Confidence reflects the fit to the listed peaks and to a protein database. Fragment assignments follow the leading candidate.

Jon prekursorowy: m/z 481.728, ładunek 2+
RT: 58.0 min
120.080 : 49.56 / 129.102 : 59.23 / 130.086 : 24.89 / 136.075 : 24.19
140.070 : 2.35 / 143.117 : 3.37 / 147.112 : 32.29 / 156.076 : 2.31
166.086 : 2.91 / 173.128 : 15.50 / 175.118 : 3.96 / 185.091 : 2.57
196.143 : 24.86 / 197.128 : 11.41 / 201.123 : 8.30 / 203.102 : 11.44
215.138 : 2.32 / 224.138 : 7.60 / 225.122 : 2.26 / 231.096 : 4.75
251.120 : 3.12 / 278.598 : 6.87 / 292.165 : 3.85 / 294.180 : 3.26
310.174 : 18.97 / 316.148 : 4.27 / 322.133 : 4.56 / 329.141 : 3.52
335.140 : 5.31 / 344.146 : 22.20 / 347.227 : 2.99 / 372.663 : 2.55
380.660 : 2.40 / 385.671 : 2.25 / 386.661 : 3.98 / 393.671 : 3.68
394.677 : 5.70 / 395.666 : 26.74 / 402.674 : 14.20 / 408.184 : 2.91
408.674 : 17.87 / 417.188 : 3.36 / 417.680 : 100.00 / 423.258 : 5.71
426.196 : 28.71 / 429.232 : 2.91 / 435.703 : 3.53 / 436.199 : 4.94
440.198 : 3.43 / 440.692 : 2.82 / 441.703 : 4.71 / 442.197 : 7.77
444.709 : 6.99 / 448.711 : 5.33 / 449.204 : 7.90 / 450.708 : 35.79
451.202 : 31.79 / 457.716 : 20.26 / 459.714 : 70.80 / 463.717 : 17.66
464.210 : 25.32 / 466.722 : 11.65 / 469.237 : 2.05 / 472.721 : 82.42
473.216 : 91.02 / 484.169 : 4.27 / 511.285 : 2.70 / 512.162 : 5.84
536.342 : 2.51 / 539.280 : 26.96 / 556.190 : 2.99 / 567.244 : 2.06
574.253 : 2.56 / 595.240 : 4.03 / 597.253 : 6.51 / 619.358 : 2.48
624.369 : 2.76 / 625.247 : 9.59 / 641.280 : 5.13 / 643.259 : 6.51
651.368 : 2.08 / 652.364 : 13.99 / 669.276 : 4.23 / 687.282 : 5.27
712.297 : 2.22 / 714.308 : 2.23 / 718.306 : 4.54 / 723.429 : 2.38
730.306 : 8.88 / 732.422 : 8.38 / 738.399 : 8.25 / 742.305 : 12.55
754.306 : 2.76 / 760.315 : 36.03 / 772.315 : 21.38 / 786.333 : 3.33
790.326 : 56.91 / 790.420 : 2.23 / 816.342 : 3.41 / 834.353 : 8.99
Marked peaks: y1 = 147.112, y2 = 294.180, y4 = 574.253, b2 = 201.123, b5 = 556.190, b6 = 669.276, b7 = 816.342, y1-H2O = 129.102, y1-NH3 = 130.086, y6-H2O^2 = 372.663, a2 = 173.128, a6 = 641.280, precursor-H2O^2 = 472.721, precursor-NH3^2 = 473.216, Imm-F = 120.080
Likeliest peptide: SLSTELFK with a calcium ion in place of two protons (+37.947 Da); the site is not settled
Conf.: outside chance, 20%
Competing matches: SLSTEIFK and a calcium ion in place of two protons (+37.947 Da), position not fixed by the fragments, outside chance, 20%
Observed mass: 961.441 Da

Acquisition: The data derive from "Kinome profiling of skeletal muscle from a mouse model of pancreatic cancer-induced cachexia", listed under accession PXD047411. The sample was sourced from Mus musculus. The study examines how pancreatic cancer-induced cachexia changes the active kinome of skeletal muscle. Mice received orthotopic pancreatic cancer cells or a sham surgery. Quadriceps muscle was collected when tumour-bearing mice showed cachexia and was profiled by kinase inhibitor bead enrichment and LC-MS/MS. Experimental condition: strain: C57BL/6J; material: quadriceps muscle; extract: multiplexed kinase inhibitor bead enrichment. Enzyme used for proteolysis: trypsin. Fragmentation by HCD; spectra measured on Q Exactive HF.